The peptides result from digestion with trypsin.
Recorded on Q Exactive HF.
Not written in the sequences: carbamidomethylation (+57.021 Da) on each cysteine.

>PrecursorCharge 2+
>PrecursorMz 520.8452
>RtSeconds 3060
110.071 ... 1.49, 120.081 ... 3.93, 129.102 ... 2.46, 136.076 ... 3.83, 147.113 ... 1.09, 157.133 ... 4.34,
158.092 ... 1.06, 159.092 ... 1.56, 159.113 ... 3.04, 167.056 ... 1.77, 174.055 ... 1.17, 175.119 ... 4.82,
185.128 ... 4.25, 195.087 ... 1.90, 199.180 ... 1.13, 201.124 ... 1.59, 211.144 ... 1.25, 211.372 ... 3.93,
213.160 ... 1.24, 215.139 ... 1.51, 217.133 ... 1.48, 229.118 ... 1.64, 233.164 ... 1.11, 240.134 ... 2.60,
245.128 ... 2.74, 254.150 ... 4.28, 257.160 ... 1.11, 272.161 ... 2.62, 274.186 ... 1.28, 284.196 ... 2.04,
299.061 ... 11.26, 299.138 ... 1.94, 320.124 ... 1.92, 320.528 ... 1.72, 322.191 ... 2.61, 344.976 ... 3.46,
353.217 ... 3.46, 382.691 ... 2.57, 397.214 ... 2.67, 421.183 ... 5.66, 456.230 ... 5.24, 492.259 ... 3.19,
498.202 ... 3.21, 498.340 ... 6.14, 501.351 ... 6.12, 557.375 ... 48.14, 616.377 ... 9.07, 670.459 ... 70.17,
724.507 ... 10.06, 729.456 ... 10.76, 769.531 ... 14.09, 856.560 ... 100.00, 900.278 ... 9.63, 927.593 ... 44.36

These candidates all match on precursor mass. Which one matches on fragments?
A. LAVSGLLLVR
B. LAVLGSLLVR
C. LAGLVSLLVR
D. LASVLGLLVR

Option D, LASVLGLLVR.

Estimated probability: 99%
Annotation:
ion	m/z
a2	157.133
y1-NH3	158.092
y1	175.119
b2	185.128
VL internal	213.160
b3-H2O	254.150
y2-NH3	257.160
b3	272.161
y2	274.186
LGL internal	284.196
b4-H2O	353.217
y5	557.375
y6	670.459
y7	769.531
y8	856.560
y9	927.593